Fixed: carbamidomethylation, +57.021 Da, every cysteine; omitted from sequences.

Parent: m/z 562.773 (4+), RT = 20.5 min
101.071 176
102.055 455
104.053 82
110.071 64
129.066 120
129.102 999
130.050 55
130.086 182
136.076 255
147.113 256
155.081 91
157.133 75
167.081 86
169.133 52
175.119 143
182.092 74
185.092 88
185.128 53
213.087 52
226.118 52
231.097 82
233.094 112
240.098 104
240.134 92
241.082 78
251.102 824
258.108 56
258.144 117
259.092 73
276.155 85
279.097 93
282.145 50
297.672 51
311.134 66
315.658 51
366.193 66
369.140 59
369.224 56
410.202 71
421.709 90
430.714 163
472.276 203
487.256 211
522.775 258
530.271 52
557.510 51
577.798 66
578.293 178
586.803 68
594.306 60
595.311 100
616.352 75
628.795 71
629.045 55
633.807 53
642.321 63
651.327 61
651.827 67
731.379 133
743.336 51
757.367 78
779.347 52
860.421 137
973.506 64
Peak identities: 129.102 -> b2++, 102.055 -> imm E, 522.775 -> y9++, 487.256 -> y8++, 578.293 -> y10-NH3++, 101.071 -> imm Q, 430.714 -> y7++, 175.119 -> y1+, 860.421 -> y7+, 731.379 -> y6+, 258.144 -> b4++, 421.709 -> y7-H2O++, 757.367 -> y13-H2O++, 616.352 -> y5+, 586.803 -> y10++, 651.827 -> y11++ 13C, 577.798 -> y10-H2O++, 366.193 -> y6++, 973.506 -> y8+, 642.321 -> y11-H2O++, 651.327 -> y11++, 315.658 -> b5++
Match: KKEEN(deam)STEEQALEDQNAKR (prob. 98%)
Modified residues: deamidation on N5; Monoisotopic mass: 2247.0615 Da; Matched intensity: 46%; Cleavages seen: 11 of 18; From protein: Something about silencing protein 10 (UTP3, Q9NQZ2); Location: 391-409; Taxon: Homo sapiens; Precursor neutral mass: 2247.063 Da; Stretches of unproven order: S6-E8, Q15-K18

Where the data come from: The sample was prepared from Homo sapiens. Sample conditions: method: strong cation exchange fractionation; extract: strong cation exchange peptide fraction; fraction: SCX fraction 4. The digesting enzyme was trypsin. Frag. method: HCD.